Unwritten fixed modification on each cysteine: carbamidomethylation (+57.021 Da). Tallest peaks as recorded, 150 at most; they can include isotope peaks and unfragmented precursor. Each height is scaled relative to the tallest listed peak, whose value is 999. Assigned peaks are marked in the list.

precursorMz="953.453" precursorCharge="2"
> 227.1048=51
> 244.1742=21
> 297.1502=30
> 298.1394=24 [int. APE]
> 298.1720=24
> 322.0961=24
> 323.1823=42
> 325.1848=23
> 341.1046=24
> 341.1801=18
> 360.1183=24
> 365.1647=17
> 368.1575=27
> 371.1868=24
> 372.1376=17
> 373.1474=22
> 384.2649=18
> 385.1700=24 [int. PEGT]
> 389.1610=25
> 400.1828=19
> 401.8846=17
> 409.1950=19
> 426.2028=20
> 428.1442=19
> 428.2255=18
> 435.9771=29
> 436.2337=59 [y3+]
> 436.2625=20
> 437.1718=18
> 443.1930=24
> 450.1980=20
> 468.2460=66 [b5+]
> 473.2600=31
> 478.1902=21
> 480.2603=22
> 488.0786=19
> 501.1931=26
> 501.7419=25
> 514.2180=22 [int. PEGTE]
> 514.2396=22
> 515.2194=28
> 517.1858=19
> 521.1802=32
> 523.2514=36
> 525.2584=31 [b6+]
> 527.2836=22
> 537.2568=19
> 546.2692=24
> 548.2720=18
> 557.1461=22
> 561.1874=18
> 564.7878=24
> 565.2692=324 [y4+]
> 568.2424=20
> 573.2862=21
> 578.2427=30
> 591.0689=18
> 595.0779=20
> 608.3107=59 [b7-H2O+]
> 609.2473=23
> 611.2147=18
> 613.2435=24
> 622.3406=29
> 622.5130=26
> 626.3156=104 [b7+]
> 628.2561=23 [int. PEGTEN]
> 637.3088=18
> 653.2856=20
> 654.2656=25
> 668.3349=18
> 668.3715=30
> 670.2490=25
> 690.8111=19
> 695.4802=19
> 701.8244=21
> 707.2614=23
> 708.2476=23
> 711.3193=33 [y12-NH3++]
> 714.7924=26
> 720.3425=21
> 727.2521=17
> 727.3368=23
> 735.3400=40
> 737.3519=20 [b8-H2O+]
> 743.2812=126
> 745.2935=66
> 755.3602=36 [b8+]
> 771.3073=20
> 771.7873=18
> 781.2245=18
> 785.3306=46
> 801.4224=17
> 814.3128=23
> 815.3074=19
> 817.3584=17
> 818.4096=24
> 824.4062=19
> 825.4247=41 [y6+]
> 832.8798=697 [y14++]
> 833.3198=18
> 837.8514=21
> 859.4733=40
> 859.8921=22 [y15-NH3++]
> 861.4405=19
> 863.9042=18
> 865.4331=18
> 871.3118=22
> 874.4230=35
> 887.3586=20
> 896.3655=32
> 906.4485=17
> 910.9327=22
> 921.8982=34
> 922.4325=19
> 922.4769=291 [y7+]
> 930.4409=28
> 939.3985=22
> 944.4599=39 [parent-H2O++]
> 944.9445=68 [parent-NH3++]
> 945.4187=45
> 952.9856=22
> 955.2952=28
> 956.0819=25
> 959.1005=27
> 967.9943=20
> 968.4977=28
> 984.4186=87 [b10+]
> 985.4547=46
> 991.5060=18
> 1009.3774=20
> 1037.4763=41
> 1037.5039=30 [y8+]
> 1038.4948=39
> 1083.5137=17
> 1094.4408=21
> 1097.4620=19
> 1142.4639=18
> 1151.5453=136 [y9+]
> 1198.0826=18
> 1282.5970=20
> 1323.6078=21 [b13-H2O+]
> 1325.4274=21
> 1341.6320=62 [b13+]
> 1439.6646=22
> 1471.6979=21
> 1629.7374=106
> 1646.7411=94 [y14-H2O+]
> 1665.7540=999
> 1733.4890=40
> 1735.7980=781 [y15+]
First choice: VAAPEGTENDPFIENFR
Certainty: very high, 99%
Modifications: none | Elemental formula: C84H124N22O29 | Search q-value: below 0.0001 | Observed mass: 1904.891 Da | Order not shown by the fragments: V1-A2, P4-E5, F12-I13, N15-R17

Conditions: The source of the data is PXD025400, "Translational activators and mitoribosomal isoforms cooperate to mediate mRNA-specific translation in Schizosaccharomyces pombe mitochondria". Taxonomy: Schizosaccharomyces pombe 927. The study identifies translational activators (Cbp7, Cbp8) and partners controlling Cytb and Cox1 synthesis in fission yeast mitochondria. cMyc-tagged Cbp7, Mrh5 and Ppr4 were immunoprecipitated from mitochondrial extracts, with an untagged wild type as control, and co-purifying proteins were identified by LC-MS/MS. Recorded for this sample: material: mitochondria; extract: anti-cMyc immunoprecipitate. Enzymatic digestion was performed using trypsin. Note that the instrument was timsTOF Pro.